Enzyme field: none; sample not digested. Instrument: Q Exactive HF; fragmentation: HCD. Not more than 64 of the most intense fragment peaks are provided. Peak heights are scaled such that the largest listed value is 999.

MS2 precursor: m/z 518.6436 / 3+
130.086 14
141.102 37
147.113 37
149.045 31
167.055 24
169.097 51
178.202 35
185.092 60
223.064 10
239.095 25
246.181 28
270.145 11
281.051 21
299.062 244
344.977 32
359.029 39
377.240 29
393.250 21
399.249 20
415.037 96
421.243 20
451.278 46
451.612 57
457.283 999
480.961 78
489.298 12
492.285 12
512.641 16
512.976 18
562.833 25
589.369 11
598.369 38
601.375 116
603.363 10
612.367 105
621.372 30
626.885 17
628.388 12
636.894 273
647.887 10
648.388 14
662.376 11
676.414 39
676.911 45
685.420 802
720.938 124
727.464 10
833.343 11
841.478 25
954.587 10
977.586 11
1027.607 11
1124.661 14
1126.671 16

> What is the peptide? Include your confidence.
(ac)-AAPATNLRKPVFVK, very strong, 99%

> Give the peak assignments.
{"y1": 147.113, "y2": 246.181, "y3": 393.250, "y5": 589.369, "y10^2": 601.375, "y11^2": 636.894, "y12^2": 685.420, "y12^3": 457.283, "y13^2": 720.938, "y13^3": 480.961, "b2": 185.092, "y1-NH3": 130.086, "y12-H2O^2": 676.414, "y12-NH3^2": 676.911, "p-H2O^3": 512.641, "internal AP-CO": 141.102, "internal AP": 169.097, "internal PAT": 270.145, "p-H2O^3 isotope": 512.976}